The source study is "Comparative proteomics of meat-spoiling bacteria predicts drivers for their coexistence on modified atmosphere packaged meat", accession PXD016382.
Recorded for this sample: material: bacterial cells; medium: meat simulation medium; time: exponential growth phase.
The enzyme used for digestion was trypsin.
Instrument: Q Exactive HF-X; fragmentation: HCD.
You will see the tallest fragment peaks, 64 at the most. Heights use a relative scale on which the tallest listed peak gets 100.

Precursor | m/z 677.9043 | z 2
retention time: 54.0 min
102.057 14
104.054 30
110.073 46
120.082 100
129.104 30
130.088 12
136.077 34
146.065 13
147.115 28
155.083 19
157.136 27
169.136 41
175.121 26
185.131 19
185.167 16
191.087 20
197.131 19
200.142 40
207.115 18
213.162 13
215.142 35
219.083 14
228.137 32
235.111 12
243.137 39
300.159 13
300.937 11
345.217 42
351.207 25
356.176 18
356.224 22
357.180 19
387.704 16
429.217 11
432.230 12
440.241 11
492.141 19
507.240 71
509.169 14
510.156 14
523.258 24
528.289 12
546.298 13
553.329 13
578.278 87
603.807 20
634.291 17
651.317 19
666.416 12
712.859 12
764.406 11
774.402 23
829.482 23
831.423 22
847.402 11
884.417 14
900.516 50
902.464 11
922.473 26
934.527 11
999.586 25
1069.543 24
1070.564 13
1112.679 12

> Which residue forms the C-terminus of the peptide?
Residue: arginine (R).

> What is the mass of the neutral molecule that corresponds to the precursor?
The neutral mass is 1353.794 Da, from (m/z − 1.00728) × 2.

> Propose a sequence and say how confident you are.
EILVAYLIHQR
Probability correct: 95%

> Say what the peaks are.
102.057 (a1), 110.073 (Imm-H), 136.077 (Imm-Y), 175.121 (y1), 215.142 (a2), 243.137 (b2), 356.224 (b3), 440.241 (y3), 553.329 (y4), 666.416 (y5), 829.482 (y6), 900.516 (y7), 999.586 (y8), 1112.679 (y9)

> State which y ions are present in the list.
y1, y3, y4, y5, y6, y7, y8 and y9.

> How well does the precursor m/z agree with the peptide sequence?
Theoretical m/z = 677.8957, thus error = +12.7 ppm.

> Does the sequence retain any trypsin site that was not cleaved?
No site was missed.